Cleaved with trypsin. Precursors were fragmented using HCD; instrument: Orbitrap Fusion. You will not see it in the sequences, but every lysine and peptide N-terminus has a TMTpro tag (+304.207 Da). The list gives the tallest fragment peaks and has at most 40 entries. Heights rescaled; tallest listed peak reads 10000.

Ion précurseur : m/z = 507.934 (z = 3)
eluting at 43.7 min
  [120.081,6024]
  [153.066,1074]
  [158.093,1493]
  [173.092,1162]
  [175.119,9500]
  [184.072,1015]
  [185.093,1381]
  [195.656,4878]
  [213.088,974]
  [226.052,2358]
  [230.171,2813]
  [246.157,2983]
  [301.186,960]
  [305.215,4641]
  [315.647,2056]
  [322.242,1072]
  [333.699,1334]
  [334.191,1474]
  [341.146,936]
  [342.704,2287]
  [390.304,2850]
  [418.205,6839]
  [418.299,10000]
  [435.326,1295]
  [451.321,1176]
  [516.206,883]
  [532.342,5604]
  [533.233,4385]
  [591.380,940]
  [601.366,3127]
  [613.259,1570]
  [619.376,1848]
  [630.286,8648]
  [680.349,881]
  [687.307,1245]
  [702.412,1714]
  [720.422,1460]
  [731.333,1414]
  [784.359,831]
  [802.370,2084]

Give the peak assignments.
175.119 (y1 +R), 418.205 (y3 +QD), 533.233 (y4 +D), 630.286 (y5 +P), 315.647 (y5++), 731.333 (y6 +T), 802.370 (y7 +A), 418.299 (b1 +I), 532.342 (b2 +N), 619.376 (b3 +S), 720.422 (b4 +T), 158.093 (y1-NH3), 516.206 (y4-NH3), 613.259 (y5-NH3), 784.359 (y7-H2O), 601.366 (b3-H2O), 702.412 (b4-H2O), 390.304 (a1), 591.380 (a3), 173.092 (internal TA), 185.093 (internal PD-CO), 213.088 (internal PD), 341.146 (internal PDQ), 305.215 (cleaved tag)

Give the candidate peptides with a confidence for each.
INSTATPDQDR
ID confidence: 0.99